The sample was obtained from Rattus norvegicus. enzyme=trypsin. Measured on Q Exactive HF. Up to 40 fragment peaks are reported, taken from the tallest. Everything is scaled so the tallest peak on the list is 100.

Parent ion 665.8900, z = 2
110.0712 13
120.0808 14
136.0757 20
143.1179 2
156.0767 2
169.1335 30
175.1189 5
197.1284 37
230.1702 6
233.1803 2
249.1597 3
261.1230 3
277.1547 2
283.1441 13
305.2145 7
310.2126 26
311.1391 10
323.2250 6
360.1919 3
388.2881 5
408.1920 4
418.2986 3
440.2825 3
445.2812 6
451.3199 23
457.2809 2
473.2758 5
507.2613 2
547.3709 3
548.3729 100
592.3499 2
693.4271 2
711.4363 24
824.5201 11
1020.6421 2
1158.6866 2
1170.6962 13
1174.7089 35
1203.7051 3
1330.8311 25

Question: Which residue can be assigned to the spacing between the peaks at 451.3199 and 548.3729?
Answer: Subtraction gives 97.0530, which matches the residue mass of proline (P) (97.0528).

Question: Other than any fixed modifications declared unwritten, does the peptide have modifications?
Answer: Yes, the following: a TMTpro tag on K8.

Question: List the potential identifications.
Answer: FYPVLYPK(tmtpro) (0.99)

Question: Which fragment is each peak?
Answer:
120.0808,F immonium
136.0757,Y immonium
169.1335,internal PV-CO
197.1284,internal PV
249.1597,internal LY-CO
261.1230,internal YP
277.1547,internal LY
283.1441,a2
305.2145,whole tag
310.2126,internal PVL
311.1391,b2
360.1919,internal YPV
408.1920,b3
451.3199,y1
473.2758,internal YPVL
507.2613,b4
548.3729,y2
693.4271,y3-H2O
711.4363,y3
824.5201,y4
1020.6421,y6

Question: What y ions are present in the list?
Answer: y1, y2, y3, y4 and y6.

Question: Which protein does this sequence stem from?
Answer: Rap1 GTPase-activating protein (Rap1gap, A0A8I5ZN32), residues 233 to 240.

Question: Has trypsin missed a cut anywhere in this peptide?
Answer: None were missed.